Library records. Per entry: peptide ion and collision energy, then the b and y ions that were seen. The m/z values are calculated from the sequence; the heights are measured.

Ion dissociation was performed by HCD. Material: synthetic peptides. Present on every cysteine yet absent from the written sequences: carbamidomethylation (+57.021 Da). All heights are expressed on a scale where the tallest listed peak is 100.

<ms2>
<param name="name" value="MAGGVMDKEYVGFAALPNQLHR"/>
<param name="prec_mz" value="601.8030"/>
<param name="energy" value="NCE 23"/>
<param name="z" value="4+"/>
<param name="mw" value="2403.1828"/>
<peak_mz>175.119 203.085 260.106 312.178 317.128 382.712 389.552 408.560 416.196 425.262 439.254 441.582 474.772 510.291 541.736 581.649 583.825 591.270 612.336 619.781 619.992 661.870 663.672 667.363 693.315 696.695 728.834 734.709 743.402 758.388 764.416 807.923 877.500 919.401 948.537 1082.464</peak_mz>
<RelativeIntensity>7 29 4 5 3 43 6 4 8 3 10 4 13 21 10 3 18 9 65 6 4 14 18 3 5 3 11 100 6 82 84 4 6 8 8 15</RelativeIntensity>
<assignment>"y1" "b2" "b3" "y2" "b4" "y6^2" "y10^3" "y11^3" "b5" "y3" "y7^2" "y12^3" "y8^2" "y9^2" "b10^2" "y15^3" "y10^2" "b11^2" "y11^2" "b12^2" "y16^3" "y12^2" "y17^3" "y5" "b13^2" "y18^3" "b14^2" "y20^3" "y13^2" "y21^3" "y6" "y14^2" "y7" "b9" "y8" "b10"</assignment>
</ms2>

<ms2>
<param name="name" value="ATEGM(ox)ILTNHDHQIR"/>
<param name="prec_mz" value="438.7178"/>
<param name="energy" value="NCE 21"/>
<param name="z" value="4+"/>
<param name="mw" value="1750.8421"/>
<peak_mz>173.092 175.119 277.164 288.203 340.837 359.156 378.532 403.207 416.227 460.228 465.238 484.246 506.192 510.752 527.260 553.320 560.942 567.294 619.276 623.836 668.347 697.354 725.865 805.406</peak_mz>
<RelativeIntensity>18 1 2 2 2 2 5 5 1 10 5 16 7 100 20 4 29 60 9 28 2 3 17 1</RelativeIntensity>
<assignment>"b2" "y1" "y4^2" "y2" "y8^3" "b4" "y9^3" "y6^2" "y10^3" "y7^2" "y11^3" "y12^3" "b5" "y8^2" "y13^3" "y4" "y14^3" "y9^2" "b6" "y10^2" "y5" "y11^2" "y12^2" "y6"</assignment>
</ms2>

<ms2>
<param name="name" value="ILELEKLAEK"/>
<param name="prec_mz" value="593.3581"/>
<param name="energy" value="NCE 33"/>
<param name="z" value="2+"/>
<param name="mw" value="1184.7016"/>
<peak_mz>147.113 227.175 276.155 347.193 356.218 415.753 460.277 469.302 480.274 536.816 588.372 598.345 717.414 726.440 830.498 839.524 910.561 959.541 1039.603 1072.625</peak_mz>
<RelativeIntensity>23 71 7 13 30 9 18 4 30 78 21 3 31 5 51 4 3 100 3 23</RelativeIntensity>
<assignment>"y1" "b2" "y2" "y3" "b3" "y7^2" "y4" "b4" "y8^2" "y9^2" "y5" "b5" "y6" "b6" "y7" "b7" "b8" "y8" "b9" "y9"</assignment>
</ms2>